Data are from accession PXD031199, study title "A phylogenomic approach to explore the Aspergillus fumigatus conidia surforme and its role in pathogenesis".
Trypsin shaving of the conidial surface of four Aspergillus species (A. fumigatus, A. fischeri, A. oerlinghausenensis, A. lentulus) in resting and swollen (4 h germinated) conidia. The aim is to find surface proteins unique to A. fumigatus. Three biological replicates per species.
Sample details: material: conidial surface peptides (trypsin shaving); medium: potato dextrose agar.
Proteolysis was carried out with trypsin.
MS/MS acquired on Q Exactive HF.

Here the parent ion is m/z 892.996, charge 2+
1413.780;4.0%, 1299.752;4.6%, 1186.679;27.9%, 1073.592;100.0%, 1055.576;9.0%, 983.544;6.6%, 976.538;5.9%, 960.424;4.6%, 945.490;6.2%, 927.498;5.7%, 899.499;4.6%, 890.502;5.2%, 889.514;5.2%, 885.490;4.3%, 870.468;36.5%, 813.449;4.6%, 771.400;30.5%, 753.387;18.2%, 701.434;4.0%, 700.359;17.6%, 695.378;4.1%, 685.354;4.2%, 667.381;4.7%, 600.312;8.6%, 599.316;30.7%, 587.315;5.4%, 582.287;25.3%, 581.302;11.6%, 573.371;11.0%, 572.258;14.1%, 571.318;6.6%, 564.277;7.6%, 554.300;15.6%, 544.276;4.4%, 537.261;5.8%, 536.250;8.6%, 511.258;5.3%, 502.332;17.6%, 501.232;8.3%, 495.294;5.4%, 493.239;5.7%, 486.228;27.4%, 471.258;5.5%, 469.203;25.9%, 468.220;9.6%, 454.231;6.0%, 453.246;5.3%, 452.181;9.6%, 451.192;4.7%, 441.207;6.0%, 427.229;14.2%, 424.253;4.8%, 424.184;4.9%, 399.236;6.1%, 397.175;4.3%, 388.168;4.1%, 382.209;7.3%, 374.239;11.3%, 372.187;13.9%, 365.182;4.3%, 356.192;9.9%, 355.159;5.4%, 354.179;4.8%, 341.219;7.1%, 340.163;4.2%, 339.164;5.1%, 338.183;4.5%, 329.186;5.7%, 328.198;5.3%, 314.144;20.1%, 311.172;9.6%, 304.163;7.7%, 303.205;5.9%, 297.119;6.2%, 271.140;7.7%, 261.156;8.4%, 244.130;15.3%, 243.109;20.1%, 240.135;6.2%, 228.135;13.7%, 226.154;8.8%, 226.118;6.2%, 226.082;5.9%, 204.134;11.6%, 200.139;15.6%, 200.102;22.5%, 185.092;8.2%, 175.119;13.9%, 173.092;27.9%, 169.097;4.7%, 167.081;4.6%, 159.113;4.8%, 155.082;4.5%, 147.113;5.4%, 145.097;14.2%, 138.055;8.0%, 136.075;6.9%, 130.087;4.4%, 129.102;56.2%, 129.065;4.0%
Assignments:
  129.065 internal-GA
  129.102 y1-H2O
  130.087 y1-NH3
  145.097 a2
  147.113 y1
  155.082 b2-H2O
  167.081 internal-PS-H2O
  173.092 b2
  185.092 internal-PS
  200.102 internal-AQ
  200.139 internal-AK
  204.134 y2
  226.118 b3-H2O
  228.135 internal-NI
  243.109 internal-QN
  244.130 b3
  271.140 internal-AAQ
  303.205 y3
  314.144 internal-AQN
  328.198 internal-GAAK
  341.219 internal-NII
  354.179 b4-H2O
  355.159 b4-NH3
  356.192 internal-QNI
  372.187 b4
  374.239 y4
  427.229 internal-AQNI
  468.220 b5-H2O
  469.203 b5-NH3
  486.228 b5
  501.232 internal-PSSTGA
  502.332 y5
  571.318 a6
  573.371 y6
  581.302 b6-H2O
  582.287 b6-NH3
  599.316 b6
  695.378 b7-NH3
  701.434 y8
  889.514 y10
  976.538 y11
  1055.576 y12-H2O
  1073.592 y12
  1186.679 y13
  1299.752 y14
  1413.780 y15
Best match: TAAQNIIPSSTGAAKAVGK
Estimated probability: 0.99
Could also be: nothing close
Modifications: none
Monoisotopic mass: 1783.9792 Da
Share of listed intensity explained: 62%
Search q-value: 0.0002
Neutral mass: 1783.977 Da